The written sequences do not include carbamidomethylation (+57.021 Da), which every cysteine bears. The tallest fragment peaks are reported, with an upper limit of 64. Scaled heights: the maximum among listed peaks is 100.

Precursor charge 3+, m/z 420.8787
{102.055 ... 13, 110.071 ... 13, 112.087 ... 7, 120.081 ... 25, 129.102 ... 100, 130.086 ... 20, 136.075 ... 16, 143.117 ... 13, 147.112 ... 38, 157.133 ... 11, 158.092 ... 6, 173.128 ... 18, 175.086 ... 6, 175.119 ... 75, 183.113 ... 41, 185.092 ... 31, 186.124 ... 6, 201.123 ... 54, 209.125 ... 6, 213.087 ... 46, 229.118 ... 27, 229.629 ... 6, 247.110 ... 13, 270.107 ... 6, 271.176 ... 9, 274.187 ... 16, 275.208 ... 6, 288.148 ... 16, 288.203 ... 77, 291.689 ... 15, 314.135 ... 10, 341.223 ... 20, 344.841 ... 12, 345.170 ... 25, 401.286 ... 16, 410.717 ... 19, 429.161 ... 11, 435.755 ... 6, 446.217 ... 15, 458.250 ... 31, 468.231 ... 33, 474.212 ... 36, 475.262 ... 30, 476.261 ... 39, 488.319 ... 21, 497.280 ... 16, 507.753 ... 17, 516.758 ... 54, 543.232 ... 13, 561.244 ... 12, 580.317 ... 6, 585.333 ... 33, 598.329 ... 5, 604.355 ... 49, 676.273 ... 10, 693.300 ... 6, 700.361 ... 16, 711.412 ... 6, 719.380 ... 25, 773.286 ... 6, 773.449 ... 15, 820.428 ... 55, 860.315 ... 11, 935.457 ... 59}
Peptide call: LDPDTDKW[Oxidation]VR
Probability correct: 0.90
Modifications: oxidation on W8 | Backbone bonds with an ion: 8 of 9 | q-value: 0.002 | Taxon: Homo sapiens | Measured neutral mass: 1259.614 Da | Order not fixed by the main ion series: L1-D2
Interpreted peaks: 112.09: Imm-R-NH3, 158.09: y1-NH3, 175.12: y1, 201.12: a2, 229.12: b2, 274.19: y2, 314.14: internal-PDT, 344.84: y8^3+, 410.72: y6^2+, 429.16: internal-DPDT, 458.25: y3-H2O, 468.23: y7^2+, 476.26: y3, 507.75: y8-H2O^2+, 516.76: y8^2+, 604.36: y4, 719.38: y5, 820.43: y6, 935.46: y7

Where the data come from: Organism(s): Homo sapiens. Conditions of this sample: material: right atrium biopsy; clinical group: mitral valve regurgitation; fraction: 1. The digest was prepared with trypsin. Fragmentation: HCD; instrument: Q Exactive.